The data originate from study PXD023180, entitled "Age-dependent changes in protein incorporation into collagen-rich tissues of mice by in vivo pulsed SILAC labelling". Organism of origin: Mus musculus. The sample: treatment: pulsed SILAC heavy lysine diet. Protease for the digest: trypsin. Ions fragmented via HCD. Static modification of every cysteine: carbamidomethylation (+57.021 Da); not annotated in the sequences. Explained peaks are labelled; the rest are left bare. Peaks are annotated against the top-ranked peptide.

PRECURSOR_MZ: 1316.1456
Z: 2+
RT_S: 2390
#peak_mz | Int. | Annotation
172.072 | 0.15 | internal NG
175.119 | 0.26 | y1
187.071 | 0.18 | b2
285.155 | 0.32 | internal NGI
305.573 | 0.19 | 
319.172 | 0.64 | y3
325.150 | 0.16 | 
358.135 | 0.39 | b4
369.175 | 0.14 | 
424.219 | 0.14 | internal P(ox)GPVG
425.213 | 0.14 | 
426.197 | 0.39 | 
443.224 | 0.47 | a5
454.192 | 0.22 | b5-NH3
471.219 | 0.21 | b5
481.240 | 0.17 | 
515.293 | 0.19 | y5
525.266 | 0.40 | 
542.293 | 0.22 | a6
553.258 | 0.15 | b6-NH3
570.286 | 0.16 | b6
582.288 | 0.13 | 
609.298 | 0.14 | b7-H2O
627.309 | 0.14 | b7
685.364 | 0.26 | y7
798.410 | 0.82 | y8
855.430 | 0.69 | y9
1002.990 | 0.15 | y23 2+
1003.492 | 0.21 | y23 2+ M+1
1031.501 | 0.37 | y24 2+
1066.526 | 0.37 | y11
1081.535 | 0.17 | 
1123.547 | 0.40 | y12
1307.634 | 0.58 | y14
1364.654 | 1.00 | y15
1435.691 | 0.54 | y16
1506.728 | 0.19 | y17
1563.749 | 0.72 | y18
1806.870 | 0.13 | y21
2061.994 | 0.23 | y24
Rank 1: GENGIVGPTGSVGAAGPSGPNGP(ox)P(ox)GPVGSR (prob. 75%)
Precursor neutral mass: 2630.277 Da